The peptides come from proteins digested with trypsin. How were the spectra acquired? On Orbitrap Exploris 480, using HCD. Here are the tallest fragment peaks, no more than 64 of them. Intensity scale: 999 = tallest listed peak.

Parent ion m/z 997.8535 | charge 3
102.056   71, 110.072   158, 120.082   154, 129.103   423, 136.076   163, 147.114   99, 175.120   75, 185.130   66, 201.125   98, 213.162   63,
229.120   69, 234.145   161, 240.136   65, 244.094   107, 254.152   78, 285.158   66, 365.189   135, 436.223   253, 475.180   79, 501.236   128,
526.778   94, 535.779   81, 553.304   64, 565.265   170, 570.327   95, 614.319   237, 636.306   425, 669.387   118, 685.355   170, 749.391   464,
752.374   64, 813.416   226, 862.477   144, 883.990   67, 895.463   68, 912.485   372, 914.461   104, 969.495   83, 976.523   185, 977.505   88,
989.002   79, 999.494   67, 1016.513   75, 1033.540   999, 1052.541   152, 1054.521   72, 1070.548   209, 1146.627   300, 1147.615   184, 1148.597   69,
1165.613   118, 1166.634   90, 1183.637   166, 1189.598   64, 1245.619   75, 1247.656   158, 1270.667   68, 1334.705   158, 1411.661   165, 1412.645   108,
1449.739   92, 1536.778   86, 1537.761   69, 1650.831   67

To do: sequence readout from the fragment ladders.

The neutral mass is 2990.539 Da for the 3+ precursor at m/z 997.8535.

The y series goes from the C-terminus, and its starting value is water plus a proton (19.018):
y1 147.114: +128.096 = K
y2 234.145: +87.031 = S
y3 365.189: +131.044 = M
y4 436.223: +71.034 = A
y5 565.265: +129.042 = E
y6 636.306: +71.041 = A
y7 749.391: +113.085 = L/I
y8 862.477: +113.086 = L/I
y9 976.523: +114.046 = N
y10 1033.540: +57.017 = G
y11 1146.627: +113.087 = L/I
y12 1247.656: +101.029 = T
y13 1334.705: +87.049 = S
y14 1449.739: +115.034 = D
y15 1536.778: +87.039 = S
y16 1650.831: +114.053 = N
End of the y ladder to MH+: 1340.71 = an open gap

The b series is read from the N-terminus and starts from a proton (1.007):
b2 244.094: +243.087 = a gap, perhaps D + Q, or E + N, or G + W
b4 501.236: +257.142 = a gap, perhaps E + K, or R + T
b5 614.319: +113.083 = L/I
b6 685.355: +71.036 = A
b7 813.416: +128.061 = Q
b8 912.485: +99.069 = V
b9 969.495: +57.010 = G
b10 1070.548: +101.053 = T
b11 1183.637: +113.089 = L/I
b12 1270.667: +87.030 = S

Given the precursor mass, the b ion at 1270.667 and the y ion at 1650.831 break bonds that are 71.06 apart: A

Putting the steps together: <gap 243.087><gap 257.142>LAQVGTLSANSDSTLGNLLAEAMSK. This is not a full sequence. Leu and Ile weigh the same, so both are written L.

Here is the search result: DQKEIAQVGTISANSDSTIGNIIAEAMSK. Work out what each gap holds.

- DQ: calculated 243.086, observed 243.087
- KE: calculated 257.138, observed 257.142
Calculated mass 2990.487 Da; observed 2990.539 Da.

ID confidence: 0.90
Peak labels: Imm-E (102.056), y1-H2O (129.103), y1 (147.114), int(IA) (185.130), int(IS) (201.125), y2 (234.145), b2 (244.094), int(QVG) (285.158), y3 (365.189), y4 (436.223), b4 (501.236), b10-H2O++ (526.778), b10++ (535.779), y5 (565.265), b5 (614.319), y6 (636.306), b6 (685.355), y7 (749.391), b7 (813.416), y8 (862.477), b8-NH3 (895.463), b8 (912.485), b18-H2O++ (914.461), b9 (969.495), y9 (976.523), b20-H2O++ (999.494), y10-NH3 (1016.513), y10 (1033.540), b10-H2O (1052.541), b10 (1070.548), y11 (1146.627), b11-H2O (1165.613), b11-NH3 (1166.634), b11 (1183.637), y24++ (1189.598), y12 (1247.656), b12 (1270.667), y13 (1334.705), y14 (1449.739), y15 (1536.778), y16 (1650.831)